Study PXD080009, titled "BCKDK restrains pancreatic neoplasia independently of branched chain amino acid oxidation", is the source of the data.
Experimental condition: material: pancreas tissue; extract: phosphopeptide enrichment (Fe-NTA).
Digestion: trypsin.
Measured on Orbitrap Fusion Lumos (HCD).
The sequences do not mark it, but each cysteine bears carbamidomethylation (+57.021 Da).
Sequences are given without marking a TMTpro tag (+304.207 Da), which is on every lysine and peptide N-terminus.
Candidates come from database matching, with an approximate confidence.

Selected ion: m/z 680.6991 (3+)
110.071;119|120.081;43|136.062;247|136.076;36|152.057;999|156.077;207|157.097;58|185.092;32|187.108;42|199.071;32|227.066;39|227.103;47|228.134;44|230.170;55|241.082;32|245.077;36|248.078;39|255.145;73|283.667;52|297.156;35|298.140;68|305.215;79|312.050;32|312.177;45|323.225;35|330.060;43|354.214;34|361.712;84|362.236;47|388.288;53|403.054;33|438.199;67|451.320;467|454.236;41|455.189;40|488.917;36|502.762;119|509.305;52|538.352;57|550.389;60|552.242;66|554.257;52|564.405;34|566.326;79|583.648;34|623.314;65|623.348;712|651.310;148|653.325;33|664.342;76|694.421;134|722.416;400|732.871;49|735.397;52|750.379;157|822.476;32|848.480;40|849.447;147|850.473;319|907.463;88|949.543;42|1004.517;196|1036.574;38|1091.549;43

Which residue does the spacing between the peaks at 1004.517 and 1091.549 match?
The spacing of 87.032 matches serine (S), whose residue mass is 87.032.

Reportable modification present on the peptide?
None to report.

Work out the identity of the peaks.
y1	156.077
y2	255.145
y3	354.214
y8	907.463
y8(2+)	454.236
y9	1004.517
y9(2+)	502.762
y10	1091.549
b1	362.236
b2	509.305
b3	566.326
b4	623.348
b5	722.416
b6	850.473
b7	949.543
b8	1036.574
a5	694.421
a6	822.476
int(PPNE)	438.199
int(PNEN)	455.189
int(PPNEN)	552.242
int(PNENV)	554.257
int(PPNENV)	651.310
int(PNENVV)	653.325
imm. H	110.071
imm. F	120.081
whole tag	305.215

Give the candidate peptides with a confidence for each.
GFGGVQVSPPNENVVVH
Probability: 99%